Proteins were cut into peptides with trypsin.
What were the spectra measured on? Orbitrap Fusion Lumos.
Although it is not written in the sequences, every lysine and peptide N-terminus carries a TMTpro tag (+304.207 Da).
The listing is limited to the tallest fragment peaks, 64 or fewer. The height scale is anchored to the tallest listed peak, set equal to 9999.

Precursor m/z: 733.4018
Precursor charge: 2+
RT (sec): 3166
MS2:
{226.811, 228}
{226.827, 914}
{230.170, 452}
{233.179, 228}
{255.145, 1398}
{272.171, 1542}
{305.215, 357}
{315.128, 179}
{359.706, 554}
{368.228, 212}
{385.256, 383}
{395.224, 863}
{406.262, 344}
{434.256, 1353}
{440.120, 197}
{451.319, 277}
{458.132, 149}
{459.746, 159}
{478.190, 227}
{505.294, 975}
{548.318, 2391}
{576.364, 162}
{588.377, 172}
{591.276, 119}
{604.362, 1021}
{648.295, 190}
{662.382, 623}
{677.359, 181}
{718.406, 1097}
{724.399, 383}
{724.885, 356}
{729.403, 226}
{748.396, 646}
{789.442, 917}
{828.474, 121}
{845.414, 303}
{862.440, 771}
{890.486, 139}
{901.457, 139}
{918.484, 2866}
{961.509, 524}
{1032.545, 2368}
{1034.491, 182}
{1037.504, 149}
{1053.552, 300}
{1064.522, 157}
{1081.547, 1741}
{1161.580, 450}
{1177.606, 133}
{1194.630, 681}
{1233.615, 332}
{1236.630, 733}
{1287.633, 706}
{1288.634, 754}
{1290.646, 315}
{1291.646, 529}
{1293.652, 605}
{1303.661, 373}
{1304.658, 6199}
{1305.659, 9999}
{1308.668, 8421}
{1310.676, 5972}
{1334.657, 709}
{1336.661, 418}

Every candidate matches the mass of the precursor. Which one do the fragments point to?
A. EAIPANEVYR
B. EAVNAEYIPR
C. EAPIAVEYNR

It is B, EAVNAEYIPR. Series b and y, matched ions: 4 for A, 16 for B and 4 for C.

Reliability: 99%
Matched peaks: y2-NH3 = 255.145, y2 = 272.171, tag ion = 305.215, int. NAE = 315.128, y3-NH3 = 368.228, y3 = 385.256, a1 = 406.262, b1 = 434.256, int. NAEY = 478.190, b2 = 505.294, y4 = 548.318, a3 = 576.364, b3 = 604.362, y5 = 677.359, b4 = 718.406, precursor-H2O^2 = 724.399, precursor-NH3^2 = 724.885, y6 = 748.396, b5 = 789.442, y7-NH3 = 845.414, y7 = 862.440, a6 = 890.486, b6-NH3 = 901.457, b6 = 918.484, y8 = 961.509, y9 = 1032.545, a7 = 1053.552, b7-NH3 = 1064.522, b7 = 1081.547, b8-NH3 = 1177.606, b8 = 1194.630